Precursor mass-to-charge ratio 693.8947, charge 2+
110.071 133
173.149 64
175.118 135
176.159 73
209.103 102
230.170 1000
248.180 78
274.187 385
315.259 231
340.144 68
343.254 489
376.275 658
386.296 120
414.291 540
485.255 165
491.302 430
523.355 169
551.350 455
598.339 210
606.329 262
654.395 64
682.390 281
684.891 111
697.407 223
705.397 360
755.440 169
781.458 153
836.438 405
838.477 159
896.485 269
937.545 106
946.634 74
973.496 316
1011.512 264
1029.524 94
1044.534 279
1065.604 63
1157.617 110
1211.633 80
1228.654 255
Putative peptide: (tmt)-LAHMVDDK(tmt)
Est. probability: 99%
PTMs: a TMT 6/10/11-plex tag on the N-terminus and a TMT 6/10/11-plex tag on K8
Calculated mass: 1385.7743 Da
Mass error: +0.4 ppm
Explained intensity: 75%
Cleavages seen: 7 of 7
Organism: Staphylococcus aureus
Precursor neutral mass: 1385.775 Da
What each peak is:
- 376.275: y_1
- 491.302: y_2
- 606.329: y_3
- 705.397: y_4
- 836.438: y_5
- 973.496: y_6
- 1044.534: y_7
- 343.254: b_1
- 414.291: b_2
- 551.350: b_3
- 682.390: b_4
- 781.458: b_5
- 896.485: b_6
- 1011.512: b_7
- 315.259: a_1
- 386.296: a_2
- 523.355: a_3
- 654.395: a_4
- 684.891: p-H2O++
- 209.103: internal AH
- 340.144: internal AHM
- 110.071: imm. H
- 230.170: whole tag

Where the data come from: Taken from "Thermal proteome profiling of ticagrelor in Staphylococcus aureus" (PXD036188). Species of origin: Staphylococcus aureus. Recorded for this sample: tmt mix: ticagrelor doses and temperatures (2D thermal proteome profiling). The proteins were cleaved with trypsin. The instrument was Q Exactive.